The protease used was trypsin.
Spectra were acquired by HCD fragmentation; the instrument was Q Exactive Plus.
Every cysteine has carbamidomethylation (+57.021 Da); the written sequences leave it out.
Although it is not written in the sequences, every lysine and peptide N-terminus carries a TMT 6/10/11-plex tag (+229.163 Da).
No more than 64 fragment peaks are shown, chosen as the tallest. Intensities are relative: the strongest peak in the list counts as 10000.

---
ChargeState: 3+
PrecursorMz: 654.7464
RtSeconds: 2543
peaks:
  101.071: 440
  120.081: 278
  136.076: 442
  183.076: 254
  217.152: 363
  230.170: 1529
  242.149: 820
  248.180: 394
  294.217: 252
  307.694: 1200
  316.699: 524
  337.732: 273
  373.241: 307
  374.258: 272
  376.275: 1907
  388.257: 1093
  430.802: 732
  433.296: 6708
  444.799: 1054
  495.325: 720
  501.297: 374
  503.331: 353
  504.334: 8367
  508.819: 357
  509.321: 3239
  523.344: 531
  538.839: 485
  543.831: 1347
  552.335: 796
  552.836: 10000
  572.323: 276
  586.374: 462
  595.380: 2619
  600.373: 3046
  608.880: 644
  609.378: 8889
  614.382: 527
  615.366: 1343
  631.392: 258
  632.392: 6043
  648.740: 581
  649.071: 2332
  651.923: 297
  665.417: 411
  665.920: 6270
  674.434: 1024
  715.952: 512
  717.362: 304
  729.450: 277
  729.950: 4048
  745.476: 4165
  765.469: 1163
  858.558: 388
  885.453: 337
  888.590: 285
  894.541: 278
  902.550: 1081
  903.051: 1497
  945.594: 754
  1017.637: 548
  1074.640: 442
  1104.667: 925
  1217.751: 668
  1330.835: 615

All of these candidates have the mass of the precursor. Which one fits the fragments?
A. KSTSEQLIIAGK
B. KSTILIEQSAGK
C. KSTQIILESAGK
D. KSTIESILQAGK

Select D (KSTIESILQAGK).

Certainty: 99%
Assigned peaks:
ion	m/z
b6 2+	552.836
b7 2+	609.378
y3	504.334
y2	433.296
b8 2+	665.920
y4	632.392
y5	745.476
b9 2+	729.950
b5 2+	509.321
b7-H2O 2+	600.373
parent-NH3 3+	649.071
y1	376.275
intact tag	230.170
b6-H2O 2+	543.831
y4-NH3	615.366
b10 2+	765.469
b3 2+	388.257
b4 2+	444.799
b6	1104.667
int LQ	242.149
y7	945.594
b7	1217.751
b8	1330.835
parent-H2O 3+	648.740
b5	1017.637
y4-H2O	614.382
y4 2+	316.699
y8	1074.640
imm(Q)	101.071
y6	858.558
y2 2+	217.152
y5 2+	373.241
b4	888.590
b2 2+	337.732
b1 2+	294.217